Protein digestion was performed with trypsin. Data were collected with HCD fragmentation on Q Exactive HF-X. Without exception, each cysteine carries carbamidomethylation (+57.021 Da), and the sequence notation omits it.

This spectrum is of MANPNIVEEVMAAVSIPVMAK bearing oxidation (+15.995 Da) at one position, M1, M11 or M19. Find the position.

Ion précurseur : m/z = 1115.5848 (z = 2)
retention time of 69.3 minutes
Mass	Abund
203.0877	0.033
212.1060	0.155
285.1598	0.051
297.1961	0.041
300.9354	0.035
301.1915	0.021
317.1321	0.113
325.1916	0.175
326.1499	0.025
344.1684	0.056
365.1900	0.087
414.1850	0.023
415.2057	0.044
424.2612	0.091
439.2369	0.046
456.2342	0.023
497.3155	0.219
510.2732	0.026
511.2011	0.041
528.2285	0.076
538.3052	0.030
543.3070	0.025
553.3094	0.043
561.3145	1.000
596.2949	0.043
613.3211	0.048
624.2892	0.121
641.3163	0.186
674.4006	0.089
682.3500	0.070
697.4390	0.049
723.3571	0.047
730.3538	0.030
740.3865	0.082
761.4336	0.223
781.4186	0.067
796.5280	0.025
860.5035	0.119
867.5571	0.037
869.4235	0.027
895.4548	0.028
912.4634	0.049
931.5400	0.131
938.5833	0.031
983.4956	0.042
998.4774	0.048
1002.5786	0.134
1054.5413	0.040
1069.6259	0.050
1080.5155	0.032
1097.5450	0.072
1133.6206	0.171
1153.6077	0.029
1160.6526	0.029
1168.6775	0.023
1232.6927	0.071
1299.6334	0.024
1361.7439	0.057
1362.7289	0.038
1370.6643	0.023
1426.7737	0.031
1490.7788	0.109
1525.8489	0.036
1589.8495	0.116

It is M19, and not M11, that fits y5 at 561.3145, y7 at 761.4336 and y10 at 1002.5786. The ions y5 at 561.3145, b6 at 641.3163 and y7 at 761.4336 fit M19 and not M1. The position is M19, as in MANPNIVEEVMAAVSIPVM[Oxidation]AK.

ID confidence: 0.99
Interpreted peaks: b2 (203.0877), int(NP) (212.1060), y3-CH4SO (301.1915), b3 (317.1321), int(PNI) (325.1916), int(NPN) (326.1499), int(PVM[Oxidation]) (344.1684), y3 (365.1900), b4 (414.1850), int(PVM[Oxidation]A) (415.2057), int(PNIV) (424.2612), int(NPNI) (439.2369), y5-CH4SO (497.3155), b5-NH3 (511.2011), b5 (528.2285), int(PNIVE) (553.3094), y5 (561.3145), a6 (613.3211), b6-NH3 (624.2892), b6 (641.3163), y6 (674.4006), int(PNIVEE) (682.3500), y7-CH4SO (697.4390), b7-NH3 (723.3571), b7 (740.3865), y7 (761.4336), y8 (860.5035), b8 (869.4235), y9 (931.5400), y10-CH4SO (938.5833), b9 (998.4774), y10 (1002.5786), y11-CH4SO (1069.6259), b10-NH3 (1080.5155), b10 (1097.5450), y11 (1133.6206), y12 (1232.6927), b12 (1299.6334), y13 (1361.7439), b13 (1370.6643), y14-CH4SO (1426.7737), y14 (1490.7788), y15-CH4SO (1525.8489), y15 (1589.8495)